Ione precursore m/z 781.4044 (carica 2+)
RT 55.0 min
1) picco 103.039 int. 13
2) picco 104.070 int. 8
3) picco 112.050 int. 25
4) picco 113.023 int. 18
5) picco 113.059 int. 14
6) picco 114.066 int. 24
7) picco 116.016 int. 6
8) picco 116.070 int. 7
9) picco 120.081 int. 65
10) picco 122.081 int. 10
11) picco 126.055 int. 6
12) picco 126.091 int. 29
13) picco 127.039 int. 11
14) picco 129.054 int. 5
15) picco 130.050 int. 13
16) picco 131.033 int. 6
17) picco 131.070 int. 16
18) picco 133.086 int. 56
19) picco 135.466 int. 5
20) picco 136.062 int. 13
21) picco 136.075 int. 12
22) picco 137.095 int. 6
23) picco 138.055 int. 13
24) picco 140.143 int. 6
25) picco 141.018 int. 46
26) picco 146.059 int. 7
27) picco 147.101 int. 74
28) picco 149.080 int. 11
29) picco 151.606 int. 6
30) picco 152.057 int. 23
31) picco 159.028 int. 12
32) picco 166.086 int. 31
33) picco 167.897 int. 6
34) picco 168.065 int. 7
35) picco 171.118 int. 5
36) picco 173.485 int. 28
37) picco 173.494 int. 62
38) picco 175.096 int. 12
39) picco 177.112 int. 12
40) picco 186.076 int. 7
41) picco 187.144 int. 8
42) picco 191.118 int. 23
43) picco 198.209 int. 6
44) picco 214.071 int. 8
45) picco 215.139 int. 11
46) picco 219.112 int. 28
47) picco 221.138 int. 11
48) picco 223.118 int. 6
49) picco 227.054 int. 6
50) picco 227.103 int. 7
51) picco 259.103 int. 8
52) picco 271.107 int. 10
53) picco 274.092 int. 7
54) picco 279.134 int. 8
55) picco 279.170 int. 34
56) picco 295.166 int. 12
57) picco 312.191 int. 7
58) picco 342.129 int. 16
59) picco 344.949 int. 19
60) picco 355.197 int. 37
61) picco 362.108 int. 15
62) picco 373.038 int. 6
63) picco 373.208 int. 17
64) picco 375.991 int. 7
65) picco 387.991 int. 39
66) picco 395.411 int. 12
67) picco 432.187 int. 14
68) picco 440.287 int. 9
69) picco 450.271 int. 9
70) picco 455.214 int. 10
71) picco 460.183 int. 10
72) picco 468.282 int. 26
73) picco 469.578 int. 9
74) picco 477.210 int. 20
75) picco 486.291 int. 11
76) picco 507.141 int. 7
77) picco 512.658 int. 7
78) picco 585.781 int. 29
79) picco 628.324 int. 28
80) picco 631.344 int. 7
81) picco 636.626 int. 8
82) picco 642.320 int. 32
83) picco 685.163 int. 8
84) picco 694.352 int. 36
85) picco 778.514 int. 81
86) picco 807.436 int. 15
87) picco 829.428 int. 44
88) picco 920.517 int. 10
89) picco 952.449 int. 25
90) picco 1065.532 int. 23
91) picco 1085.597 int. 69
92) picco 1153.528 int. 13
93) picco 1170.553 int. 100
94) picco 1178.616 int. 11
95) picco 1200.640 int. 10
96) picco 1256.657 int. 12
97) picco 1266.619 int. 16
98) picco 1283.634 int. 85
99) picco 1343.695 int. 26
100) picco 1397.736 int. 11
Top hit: FASGNPVRPEDIIF 0.99
PTMs: none
Molecular formula: C72H108N18O21
Monoisotopic mass: 1560.7936 Da
Precursor mass error: +0.4 ppm
Explained intensity: 37%
Precursor neutral mass: 1560.794 Da
Residues whose order the peaks leave open: F1-A2, G4-N5, P6-R8, P9-D11
Peaks accounted for:
| m/z | ion |
|---|---|
| 1170.553 | b11 |
| 1283.634 | b12 |
| 1085.597 | y9 |
| 120.081 | immonium F |
| 829.428 | b8 |
| 694.352 | PVRPED internal |
| 279.170 | y2 |
| 642.320 | b12++ |
| 166.086 | y1 |
| 585.781 | b11++ |
| 219.112 | b2 |
| 1343.695 | y12 |
| 191.118 | a2 |
| 477.210 | b5 |
| 1266.619 | b12-NH3 |
| 342.129 | PED internal |
| 1153.528 | b11-NH3 |
| 1256.657 | y11 |
| 455.214 | PEDI internal |
| 460.183 | b5-NH3 |
| 259.103 | SGN internal |

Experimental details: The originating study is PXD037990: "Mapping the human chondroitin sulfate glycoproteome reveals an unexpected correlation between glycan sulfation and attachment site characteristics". Conditions of this sample: organism: Homo sapiens; material: urine; clinical group: healthy; extract: strong anion exchange enriched chondroitin sulfate glycopeptides. The digesting enzyme was trypsin. Fragmentation by HCD; spectra measured on Orbitrap Fusion.